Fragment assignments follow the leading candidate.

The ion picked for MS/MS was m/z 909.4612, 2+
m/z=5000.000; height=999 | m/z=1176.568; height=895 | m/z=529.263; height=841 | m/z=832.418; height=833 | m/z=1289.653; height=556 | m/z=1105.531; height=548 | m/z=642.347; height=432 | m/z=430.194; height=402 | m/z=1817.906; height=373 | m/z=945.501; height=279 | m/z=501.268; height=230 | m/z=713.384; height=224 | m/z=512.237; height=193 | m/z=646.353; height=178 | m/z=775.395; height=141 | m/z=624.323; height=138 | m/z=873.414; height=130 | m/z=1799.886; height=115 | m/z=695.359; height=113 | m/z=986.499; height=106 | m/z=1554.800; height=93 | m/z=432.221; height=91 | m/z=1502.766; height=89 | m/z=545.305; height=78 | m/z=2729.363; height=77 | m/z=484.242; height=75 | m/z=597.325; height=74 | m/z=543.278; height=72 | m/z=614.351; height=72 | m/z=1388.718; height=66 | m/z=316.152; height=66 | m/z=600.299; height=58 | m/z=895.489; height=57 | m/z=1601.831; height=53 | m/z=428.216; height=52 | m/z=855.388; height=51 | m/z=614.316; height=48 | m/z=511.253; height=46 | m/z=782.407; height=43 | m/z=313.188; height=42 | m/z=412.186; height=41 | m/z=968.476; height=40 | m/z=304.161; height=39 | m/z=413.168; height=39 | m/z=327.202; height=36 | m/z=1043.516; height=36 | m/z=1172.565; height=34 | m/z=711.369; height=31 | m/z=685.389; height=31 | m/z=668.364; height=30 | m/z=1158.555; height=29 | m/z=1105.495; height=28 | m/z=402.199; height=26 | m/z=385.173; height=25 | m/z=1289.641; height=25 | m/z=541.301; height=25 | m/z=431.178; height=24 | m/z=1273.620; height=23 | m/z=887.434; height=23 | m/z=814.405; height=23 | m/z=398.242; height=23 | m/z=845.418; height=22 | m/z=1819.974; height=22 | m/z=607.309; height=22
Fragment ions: 1176.568 [y10+], 529.263 [b5+], 832.418 [y7+], 1289.653 [y11+], 1105.531 [y9+], 642.347 [b6+], 430.194 [b4+], 1817.906 [p+], 945.501 [y8+], 501.268 [a5+], 713.384 [b7+], 512.237 [b5-NH3+], 646.353 [y5+], 775.395 [y6+], 873.414 [b8+], 986.499 [b9+], 432.221 [y3+], 1502.766 [y13+], 545.305 [y4+], 614.351 [a6+], 1388.718 [y12+], 316.152 [b3+], 1601.831 [y14+], 428.216 [int. DVNV], 511.253 [b5-H2O+], 313.188 [int. VNV], 412.186 [b4-H2O+], 304.161 [y2+], 413.168 [b4-NH3+], 327.202 [int. NVI], 1043.516 [b10+], 1172.565 [b11+], 685.389 [a7+], 1158.555 [y10-H2O+], 402.199 [a4+], 1273.620 [b12+], 814.405 [y7-H2O+], 398.242 [int. NVIA], 845.418 [a8+]
Sequence: TDVNVIAC(+57.02)IGETLQER
Chance of being right: 0.99
Also possible: n/a
Molecular formula: C75H128N22O28S; Precursor error: +4.9 ppm; Matched intensity: 76%; Observed mass: 1816.908 Da; Stretches of unproven order: T1-D2, E15-R16

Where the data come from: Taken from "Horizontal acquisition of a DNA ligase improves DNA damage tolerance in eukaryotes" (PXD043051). This sample is of Adineta vaga origin. Sample details: material: whole animal soluble protein extract. The protease here was trypsin. Acquired on timsTOF Pro.